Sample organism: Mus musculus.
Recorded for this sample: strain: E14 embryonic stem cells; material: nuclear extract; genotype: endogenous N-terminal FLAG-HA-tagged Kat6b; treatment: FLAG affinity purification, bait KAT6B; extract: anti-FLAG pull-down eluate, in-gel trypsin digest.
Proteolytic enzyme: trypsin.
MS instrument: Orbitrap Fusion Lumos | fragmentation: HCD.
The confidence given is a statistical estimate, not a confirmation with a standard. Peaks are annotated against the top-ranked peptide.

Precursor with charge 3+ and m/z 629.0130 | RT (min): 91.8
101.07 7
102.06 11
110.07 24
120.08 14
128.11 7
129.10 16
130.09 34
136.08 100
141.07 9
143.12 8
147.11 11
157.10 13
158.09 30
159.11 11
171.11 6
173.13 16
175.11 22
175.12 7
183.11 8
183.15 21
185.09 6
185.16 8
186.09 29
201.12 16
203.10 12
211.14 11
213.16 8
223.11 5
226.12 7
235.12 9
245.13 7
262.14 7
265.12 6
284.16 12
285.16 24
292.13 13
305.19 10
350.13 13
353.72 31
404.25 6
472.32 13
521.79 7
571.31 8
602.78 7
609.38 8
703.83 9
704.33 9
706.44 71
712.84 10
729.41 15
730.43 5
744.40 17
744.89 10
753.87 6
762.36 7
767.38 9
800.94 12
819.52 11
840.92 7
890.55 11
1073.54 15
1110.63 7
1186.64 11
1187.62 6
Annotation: y1-NH3 130.09, a2 158.09, b2 186.09, b3 285.16, y13 2+ 744.40, y1-H2O 129.10, y9 1073.54, y6 729.41, y14 2+ 800.94, y1 147.11, imm E 102.06, y10 1186.64, imm Q 101.07, y3 404.25
Ranked matches:
1. NAVLSTILSQEPLDKEK 99%
Chemical formula: C82H141N21O29; Share of listed intensity explained: 26%; Cleavages seen: 8 of 16; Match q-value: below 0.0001; From protein: Zinc finger protein 292 (Zfp292, Q9Z2U2)